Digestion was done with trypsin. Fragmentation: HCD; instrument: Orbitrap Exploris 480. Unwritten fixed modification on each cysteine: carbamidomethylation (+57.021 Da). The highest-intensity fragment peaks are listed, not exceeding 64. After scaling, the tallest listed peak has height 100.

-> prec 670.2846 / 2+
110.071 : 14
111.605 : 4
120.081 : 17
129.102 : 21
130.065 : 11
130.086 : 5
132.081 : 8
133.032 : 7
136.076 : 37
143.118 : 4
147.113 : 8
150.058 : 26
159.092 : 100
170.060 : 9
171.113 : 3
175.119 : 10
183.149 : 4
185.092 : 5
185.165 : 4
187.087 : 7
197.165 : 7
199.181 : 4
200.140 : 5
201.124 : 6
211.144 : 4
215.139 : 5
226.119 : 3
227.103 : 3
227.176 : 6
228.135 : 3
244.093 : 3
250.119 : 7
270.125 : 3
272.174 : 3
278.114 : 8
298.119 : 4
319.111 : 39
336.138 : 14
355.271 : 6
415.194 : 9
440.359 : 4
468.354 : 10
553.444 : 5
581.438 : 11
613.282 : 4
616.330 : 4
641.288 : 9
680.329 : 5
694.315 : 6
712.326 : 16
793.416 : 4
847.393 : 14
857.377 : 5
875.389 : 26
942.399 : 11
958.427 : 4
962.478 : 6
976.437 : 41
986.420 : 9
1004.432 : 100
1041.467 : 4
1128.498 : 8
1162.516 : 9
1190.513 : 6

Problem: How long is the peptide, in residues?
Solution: A total of 10 residues.

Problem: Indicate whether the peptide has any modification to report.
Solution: No, none to report.

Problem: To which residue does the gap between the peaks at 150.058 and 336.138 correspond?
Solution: A gap of 186.080 fits tryptophan (W), residue mass 186.079.

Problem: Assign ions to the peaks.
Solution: 150.058 is y1 | 336.138 is y2 | 415.194 is b3 | 641.288 is b5 | 712.326 is b6 | 875.389 is b7 | 1004.432 is b8 | 1190.513 is b9 | 694.315 is b6-H2O | 857.377 is b7-H2O | 986.420 is b8-H2O | 847.393 is a7 | 976.437 is a8 | 1162.516 is a9 | 227.103 is internal-PE | 136.076 is Imm-Y | 159.092 is Imm-W

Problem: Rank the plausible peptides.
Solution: {"EERPEAYEWM": 0.99}

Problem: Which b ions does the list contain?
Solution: b3, b5, b6, b7, b8 and b9.

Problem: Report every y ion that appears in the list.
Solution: y1 and y2.

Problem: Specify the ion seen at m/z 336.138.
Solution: Peak m/z 336.138 -> y2: the last 2 residues (WM), charge 1+.

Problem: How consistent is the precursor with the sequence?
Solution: With a calculated m/z of 670.2848, the error comes to -0.3 ppm.